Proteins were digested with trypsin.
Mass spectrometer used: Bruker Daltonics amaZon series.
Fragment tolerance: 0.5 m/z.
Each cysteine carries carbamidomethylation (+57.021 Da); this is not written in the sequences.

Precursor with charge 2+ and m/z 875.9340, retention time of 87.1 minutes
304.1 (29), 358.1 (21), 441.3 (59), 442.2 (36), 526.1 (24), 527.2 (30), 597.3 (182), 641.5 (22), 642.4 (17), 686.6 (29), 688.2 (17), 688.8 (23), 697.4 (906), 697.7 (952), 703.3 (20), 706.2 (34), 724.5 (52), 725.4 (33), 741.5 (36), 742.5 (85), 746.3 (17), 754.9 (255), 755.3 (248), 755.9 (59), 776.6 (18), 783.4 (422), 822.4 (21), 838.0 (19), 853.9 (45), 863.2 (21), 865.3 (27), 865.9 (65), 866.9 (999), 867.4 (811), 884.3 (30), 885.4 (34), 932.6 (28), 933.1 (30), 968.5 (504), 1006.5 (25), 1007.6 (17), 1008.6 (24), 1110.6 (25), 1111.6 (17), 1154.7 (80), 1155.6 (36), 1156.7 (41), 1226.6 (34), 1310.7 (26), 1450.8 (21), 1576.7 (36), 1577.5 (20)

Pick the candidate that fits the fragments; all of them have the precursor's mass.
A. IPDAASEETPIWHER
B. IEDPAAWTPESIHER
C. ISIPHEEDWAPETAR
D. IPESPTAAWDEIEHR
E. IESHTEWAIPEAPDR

(B)
Matched b and y ions stand at 6 for A, 17 for B, 2 for C, 4 for D and 5 for E.

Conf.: almost certain
Peak identities: 304.1 y2 | 358.1 b3 | 441.3 y3 | 597.3 b6 | 641.5 y5 | 697.7 y12^2 | 754.9 y13^2 | 783.4 b7 | 866.9 parent-H2O^2 | 867.4 y7 | 884.3 b8 | 968.5 y8 | 1110.6 b10 | 1111.6 b10 13C | 1154.7 y9 | 1155.6 y9 13C | 1310.7 b12 | 1576.7 b14 | 1577.5 b14 13C